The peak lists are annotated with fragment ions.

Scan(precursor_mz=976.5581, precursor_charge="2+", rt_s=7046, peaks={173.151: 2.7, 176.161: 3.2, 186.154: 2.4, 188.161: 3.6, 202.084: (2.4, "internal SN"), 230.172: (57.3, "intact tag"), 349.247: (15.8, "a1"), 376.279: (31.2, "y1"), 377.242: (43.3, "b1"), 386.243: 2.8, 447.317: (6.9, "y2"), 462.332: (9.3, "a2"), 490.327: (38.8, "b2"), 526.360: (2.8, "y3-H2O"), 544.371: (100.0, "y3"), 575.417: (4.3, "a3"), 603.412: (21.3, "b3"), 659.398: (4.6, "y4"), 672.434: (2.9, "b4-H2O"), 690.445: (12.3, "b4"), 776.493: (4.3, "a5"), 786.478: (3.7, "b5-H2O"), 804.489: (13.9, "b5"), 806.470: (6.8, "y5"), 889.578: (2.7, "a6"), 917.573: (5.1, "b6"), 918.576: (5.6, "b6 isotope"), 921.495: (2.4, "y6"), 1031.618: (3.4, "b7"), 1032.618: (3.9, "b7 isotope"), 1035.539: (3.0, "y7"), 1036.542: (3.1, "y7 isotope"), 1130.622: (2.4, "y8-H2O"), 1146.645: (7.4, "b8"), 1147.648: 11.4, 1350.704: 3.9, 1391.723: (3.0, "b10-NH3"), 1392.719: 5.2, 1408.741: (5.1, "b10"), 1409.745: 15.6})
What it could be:
1) [TMT6plex]-FLLSNLNDFDPAK[TMT6plex] (prob. 99%)
PTMs: a TMT 6/10/11-plex tag on the N-terminus and a TMT 6/10/11-plex tag on K13
Chemical formula: C85[13C]8H144N18[15N]2O25
Calculated mass: 1951.0821 Da
Precursor error: +10.0 ppm
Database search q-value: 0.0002
Organism: Desulfitobacterium hafniense
Precursor neutral mass: 1951.102 Da

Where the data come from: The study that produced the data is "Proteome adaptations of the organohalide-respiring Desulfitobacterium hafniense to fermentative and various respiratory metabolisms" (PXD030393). Organism(s): Desulfitobacterium hafniense DCB-2. Digestion enzyme: trypsin. For these measurements the instrument was Orbitrap Fusion Lumos and fragmentation was done by HCD.